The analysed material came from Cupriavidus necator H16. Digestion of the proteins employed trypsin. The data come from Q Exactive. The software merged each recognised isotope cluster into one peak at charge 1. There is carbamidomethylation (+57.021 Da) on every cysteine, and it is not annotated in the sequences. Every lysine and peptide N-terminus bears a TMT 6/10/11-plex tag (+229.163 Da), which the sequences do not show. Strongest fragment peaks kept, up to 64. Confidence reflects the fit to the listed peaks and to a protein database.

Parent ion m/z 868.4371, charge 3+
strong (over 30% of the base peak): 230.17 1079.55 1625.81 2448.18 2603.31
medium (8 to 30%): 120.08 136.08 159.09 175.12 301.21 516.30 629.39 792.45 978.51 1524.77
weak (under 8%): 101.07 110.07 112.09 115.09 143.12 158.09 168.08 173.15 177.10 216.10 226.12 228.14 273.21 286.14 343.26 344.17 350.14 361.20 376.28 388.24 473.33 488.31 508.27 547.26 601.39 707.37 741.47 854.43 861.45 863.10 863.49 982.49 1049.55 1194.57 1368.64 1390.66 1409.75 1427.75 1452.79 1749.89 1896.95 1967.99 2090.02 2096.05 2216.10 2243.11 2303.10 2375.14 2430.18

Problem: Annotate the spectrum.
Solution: 175.12 y(1)+ +R, 361.20 y(2)+ +W, 508.27 y(3)+ +F, 707.37 y(5)+ +AQ, 854.43 y(6)+ +F, 982.49 y(7)+ +Q, 1079.55 y(8)+ +P, 1194.57 y(9)+ +D, 1625.81 y(13)+, 2216.10 y(18)+, 2303.10 y(19)+ +S, 301.21 b(1)+ +A, 388.24 b(2)+ +S, 516.30 b(3)+ +Q, 629.39 b(4)+ +I, 792.45 b(5)+ +Y, 863.49 b(6)+ +A, 978.51 b(7)+ +D, 1049.55 b(8)+ +A, 1409.75 b(11)+ +FGR, 1524.77 b(12)+ +D, 1749.89 b(14)+ +PQ, 1896.95 b(15)+ +F, 1967.99 b(16)+ +A, 2096.05 b(17)+ +Q, 2243.11 b(18)+ +F, 158.09 y(1)-NH3+, 344.17 y(2)-NH3+, 1390.66 y(11)-NH3+, 273.21 a(1)+, 488.31 a(3)+, 601.39 a(4)+, 2603.31 prec+, 216.10 int. SQ, 226.12 int. PQ, 350.14 int. YAD, 101.07 immonium Q, 112.09 immonium R-NH3, 120.08 immonium F, 136.08 immonium Y, 159.09 immonium W, 230.17 cleaved tag

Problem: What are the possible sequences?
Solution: ASQIYADAFGRDPQFAQFWR
ID confidence: 99%
Competing matches: none in contention

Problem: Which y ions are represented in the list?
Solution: y1, y2, y3, y5, y6, y7, y8, y9, y13, y18 and y19.

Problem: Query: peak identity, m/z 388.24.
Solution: What appears at m/z 388.24 is b(2)+, namely the first 2 residues (AS), charge 1+.